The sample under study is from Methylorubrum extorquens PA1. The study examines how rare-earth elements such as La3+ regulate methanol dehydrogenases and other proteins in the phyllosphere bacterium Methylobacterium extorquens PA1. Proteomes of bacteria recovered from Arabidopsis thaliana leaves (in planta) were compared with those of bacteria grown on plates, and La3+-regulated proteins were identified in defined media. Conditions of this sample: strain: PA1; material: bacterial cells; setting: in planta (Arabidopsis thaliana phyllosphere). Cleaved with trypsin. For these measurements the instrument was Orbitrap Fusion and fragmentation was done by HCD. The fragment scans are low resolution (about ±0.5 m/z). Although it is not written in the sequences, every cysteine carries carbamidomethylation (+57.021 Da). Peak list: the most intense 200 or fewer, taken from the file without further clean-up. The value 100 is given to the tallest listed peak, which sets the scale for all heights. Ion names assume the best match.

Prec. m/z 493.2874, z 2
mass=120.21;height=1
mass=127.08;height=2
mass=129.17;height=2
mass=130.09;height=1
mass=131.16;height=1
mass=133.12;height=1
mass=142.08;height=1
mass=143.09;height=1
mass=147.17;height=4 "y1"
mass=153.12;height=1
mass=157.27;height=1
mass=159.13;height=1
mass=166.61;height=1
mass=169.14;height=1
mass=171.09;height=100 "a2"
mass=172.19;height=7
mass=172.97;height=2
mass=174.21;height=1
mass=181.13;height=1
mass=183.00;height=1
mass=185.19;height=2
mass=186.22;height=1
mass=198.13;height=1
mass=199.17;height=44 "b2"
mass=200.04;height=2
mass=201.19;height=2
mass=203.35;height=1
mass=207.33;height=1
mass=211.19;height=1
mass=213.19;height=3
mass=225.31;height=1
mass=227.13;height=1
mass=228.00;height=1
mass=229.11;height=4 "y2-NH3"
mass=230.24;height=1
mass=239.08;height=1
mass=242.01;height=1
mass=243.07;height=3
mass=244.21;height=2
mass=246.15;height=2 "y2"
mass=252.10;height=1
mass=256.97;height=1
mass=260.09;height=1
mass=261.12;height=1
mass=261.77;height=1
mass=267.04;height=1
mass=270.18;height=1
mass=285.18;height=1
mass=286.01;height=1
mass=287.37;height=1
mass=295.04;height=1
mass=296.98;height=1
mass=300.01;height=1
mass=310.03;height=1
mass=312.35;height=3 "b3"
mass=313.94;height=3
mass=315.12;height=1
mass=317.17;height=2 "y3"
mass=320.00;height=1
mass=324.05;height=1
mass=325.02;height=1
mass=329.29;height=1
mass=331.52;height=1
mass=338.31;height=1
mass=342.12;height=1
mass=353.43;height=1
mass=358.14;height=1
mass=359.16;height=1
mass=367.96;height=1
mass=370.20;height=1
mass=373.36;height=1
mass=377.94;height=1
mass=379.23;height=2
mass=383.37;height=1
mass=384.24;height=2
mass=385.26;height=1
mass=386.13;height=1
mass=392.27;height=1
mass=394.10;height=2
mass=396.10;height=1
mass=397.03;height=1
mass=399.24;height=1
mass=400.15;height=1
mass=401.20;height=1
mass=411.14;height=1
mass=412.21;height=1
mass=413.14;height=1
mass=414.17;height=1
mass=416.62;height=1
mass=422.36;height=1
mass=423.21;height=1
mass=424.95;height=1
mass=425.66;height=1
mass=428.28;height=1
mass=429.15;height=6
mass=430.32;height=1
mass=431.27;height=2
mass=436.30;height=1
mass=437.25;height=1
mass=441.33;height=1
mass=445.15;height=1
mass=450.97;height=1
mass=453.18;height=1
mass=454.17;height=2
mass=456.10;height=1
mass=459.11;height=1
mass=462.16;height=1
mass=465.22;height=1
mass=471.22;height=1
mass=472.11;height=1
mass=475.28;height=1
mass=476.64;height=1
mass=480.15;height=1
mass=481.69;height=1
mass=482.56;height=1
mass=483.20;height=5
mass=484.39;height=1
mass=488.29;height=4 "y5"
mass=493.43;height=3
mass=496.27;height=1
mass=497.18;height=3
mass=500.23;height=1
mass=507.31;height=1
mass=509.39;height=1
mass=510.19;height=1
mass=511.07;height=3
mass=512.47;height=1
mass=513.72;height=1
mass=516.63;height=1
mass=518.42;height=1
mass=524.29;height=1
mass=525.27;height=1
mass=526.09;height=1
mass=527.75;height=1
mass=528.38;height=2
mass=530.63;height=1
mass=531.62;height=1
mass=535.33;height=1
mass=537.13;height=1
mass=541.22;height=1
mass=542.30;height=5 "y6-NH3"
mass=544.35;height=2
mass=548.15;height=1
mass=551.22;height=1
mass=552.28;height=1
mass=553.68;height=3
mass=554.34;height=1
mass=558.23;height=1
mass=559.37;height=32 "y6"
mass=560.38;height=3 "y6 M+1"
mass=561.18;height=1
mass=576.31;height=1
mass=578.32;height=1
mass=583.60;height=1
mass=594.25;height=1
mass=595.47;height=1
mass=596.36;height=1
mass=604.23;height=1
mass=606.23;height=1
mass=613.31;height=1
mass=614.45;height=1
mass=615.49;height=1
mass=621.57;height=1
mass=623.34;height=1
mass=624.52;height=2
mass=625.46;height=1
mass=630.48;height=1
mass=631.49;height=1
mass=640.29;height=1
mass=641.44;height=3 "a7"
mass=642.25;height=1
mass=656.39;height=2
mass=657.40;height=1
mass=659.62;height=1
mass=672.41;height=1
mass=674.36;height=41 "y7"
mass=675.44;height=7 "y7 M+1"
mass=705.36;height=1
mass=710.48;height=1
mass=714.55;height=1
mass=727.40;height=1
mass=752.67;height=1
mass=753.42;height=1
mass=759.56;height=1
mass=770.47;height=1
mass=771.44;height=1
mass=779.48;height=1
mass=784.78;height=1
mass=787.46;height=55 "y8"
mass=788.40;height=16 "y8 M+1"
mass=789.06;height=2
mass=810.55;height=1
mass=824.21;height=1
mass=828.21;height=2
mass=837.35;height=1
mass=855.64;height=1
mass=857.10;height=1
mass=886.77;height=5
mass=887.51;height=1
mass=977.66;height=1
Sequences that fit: {"VVIDAGNAVK": "99%"}
Modifications: none | Formula: C43H76N12O14 | Calculated mass: 984.5604 Da | Error: -0.2 ppm | Intensity explained: 62% | Backbone bonds with an ion: 7 of 9 | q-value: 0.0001 | Residues the ladder does not order: G6-N7